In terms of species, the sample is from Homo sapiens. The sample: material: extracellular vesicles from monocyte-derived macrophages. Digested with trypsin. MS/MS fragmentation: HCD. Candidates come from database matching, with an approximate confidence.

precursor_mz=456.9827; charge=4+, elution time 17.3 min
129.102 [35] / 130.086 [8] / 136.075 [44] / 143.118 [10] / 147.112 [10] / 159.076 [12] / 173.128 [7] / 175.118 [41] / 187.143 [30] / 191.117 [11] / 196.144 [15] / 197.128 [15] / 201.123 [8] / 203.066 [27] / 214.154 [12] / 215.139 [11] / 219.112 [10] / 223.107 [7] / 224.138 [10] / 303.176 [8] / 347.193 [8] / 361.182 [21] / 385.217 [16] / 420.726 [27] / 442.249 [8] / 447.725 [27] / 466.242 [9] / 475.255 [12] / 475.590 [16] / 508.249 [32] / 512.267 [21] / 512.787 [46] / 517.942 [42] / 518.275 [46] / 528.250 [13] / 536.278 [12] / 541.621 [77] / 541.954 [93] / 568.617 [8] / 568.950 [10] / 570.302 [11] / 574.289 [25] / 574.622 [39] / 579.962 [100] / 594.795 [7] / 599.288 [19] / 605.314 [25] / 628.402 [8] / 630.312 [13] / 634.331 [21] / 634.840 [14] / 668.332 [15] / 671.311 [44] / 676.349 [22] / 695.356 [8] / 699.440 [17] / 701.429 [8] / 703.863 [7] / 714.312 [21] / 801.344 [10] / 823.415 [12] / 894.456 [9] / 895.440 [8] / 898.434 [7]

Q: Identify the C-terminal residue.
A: R (arginine).

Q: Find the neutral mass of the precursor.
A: It comes to 1823.902 Da, via (m/z − 1.00728) × 4.

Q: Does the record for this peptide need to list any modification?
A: Yes. To report: deamidation on N2.

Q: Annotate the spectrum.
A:
ion	m/z
y14 3+	579.962
y13 3+ isotope	541.954
y13 3+	541.621
y8 2+	512.787
y12 3+ isotope	518.275
immonium Y	136.075
y12 3+	517.942
y1	175.118
b2	203.066
y6 2+	420.726
y4-NH3	605.314
y5-NH3	676.349
y10 2+	634.331
y11 3+ isotope	475.590
internal QRQD	528.250
y6-NH3	823.415
y11 3+	475.255
y9 2+	570.302
internal AF-CO	191.117
b7	801.344
internal AF	219.112
y7-NH3	894.456
y5 2+	347.193
y3-NH3	442.249
y11-NH3 2+	703.863

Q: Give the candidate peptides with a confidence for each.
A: SN[Deamidated]AQRQDIAFAYQRR
Estimated confidence: 98%